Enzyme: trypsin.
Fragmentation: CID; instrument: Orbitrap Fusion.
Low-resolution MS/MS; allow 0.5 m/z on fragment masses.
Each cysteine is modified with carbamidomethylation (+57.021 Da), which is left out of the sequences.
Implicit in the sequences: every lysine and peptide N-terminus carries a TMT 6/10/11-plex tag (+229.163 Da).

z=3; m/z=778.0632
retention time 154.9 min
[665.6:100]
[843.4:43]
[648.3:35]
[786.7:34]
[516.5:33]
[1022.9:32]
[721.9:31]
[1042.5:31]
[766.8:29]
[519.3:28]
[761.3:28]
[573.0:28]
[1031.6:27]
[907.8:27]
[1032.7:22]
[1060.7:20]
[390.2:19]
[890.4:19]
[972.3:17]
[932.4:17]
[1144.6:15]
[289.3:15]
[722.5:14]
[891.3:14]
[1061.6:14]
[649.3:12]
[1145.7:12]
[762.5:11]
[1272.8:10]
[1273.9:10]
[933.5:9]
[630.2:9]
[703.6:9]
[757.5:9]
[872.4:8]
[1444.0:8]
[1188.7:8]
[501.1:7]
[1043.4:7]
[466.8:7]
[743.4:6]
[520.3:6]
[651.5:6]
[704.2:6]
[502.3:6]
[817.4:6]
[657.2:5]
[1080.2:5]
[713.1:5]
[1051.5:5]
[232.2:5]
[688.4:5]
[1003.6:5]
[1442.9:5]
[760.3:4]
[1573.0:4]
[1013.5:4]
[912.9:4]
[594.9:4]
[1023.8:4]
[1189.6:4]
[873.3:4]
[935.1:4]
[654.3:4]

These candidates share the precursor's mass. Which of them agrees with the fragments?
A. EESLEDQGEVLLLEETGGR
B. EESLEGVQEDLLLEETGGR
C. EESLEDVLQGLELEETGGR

Choice C, EESLEDVLQGLELEETGGR.

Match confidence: 0.99
Assignments: 232.2 -> y2, 289.3 -> y3, 390.2 -> y4, 516.5 -> b7^2, 519.3 -> y5, 520.3 -> y5 13C, 573.0 -> b8^2, 594.9 -> y11^2, 630.2 -> y6-H2O, 648.3 -> y6, 649.3 -> y6 13C, 651.5 -> y12^2, 665.6 -> b10^2, 688.4 -> b4, 713.1 -> b11-H2O^2, 721.9 -> b11^2, 743.4 -> y7-H2O, 761.3 -> y7, 762.5 -> y7 13C, 786.7 -> b12^2, 817.4 -> b5, 843.4 -> b13^2, 872.4 -> y8-H2O, 890.4 -> y8, 907.8 -> b14^2, 932.4 -> b6, 933.5 -> b6 13C, 972.3 -> b15^2, 1003.6 -> y9, 1022.9 -> b16^2, 1031.6 -> b7, 1032.7 -> b7 13C, 1060.7 -> y10, 1061.6 -> y10 13C, 1144.6 -> b8, 1145.7 -> b8 13C, 1188.7 -> y11, 1189.6 -> y11 13C, 1272.8 -> b9, 1273.9 -> b9 13C, 1442.9 -> b11